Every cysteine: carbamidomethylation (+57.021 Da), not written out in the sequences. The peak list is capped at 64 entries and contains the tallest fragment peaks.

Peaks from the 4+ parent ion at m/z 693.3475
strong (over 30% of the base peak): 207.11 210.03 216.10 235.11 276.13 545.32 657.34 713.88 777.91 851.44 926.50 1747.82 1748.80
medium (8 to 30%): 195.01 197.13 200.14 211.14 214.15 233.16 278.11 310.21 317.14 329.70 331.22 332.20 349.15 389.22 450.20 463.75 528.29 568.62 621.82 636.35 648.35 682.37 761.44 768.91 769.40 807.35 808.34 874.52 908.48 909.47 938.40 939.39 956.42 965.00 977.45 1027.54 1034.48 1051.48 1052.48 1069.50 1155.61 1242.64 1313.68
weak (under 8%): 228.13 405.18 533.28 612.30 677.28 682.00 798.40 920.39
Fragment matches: 332.20 y3+ +GQK, 545.32 y5+ +GR, 682.37 y6+ +H, 926.50 y8+ +PF, 463.75 y8++, 1027.54 y9+ +T, 1155.61 y10+ +Q, 1242.64 y11+ +S, 621.82 y11++, 1313.68 y12+ +A, 657.34 y12++, 713.88 y13++ +L, 777.91 y14++ +Q, 851.44 y15++ +F, 965.00 y17++ +NI, 235.11 b2+ +AY, 349.15 b3+ +N, 450.20 b4+ +T, 956.42 b9+, 1069.50 b10+ +I, 528.29 y5-NH3+, 909.47 y8-NH3+, 768.91 y14-H2O++, 769.40 y14-NH3++, 677.28 b7-H2O+, 938.40 b9-H2O+, 939.39 b9-NH3+, 1051.48 b10-H2O+, 1052.48 b10-NH3+, 207.11 a2+, 200.14 internal NI-CO, 216.10 internal NT, 228.13 internal NI, 276.13 internal FQ, 278.11 internal YN, 317.14 internal SQT, 389.22 internal IFQ
Candidate: AYNTSTGFNIFQLASQTPFHGRGQK (99%)
Modified residues: none
Error: -0.5 ppm
Intensity explained: 69%
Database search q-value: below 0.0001
Source protein: Uncharacterized protein (LtaPh_2624200, A0A640KK23)
Species: Leishmania tarentolae

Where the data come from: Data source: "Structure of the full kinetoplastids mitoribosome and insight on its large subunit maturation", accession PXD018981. Species listed for the study: Leishmania tarentolae and Trypanosoma cruzi cruzi. Cleaved with trypsin. The instrument was Q Exactive.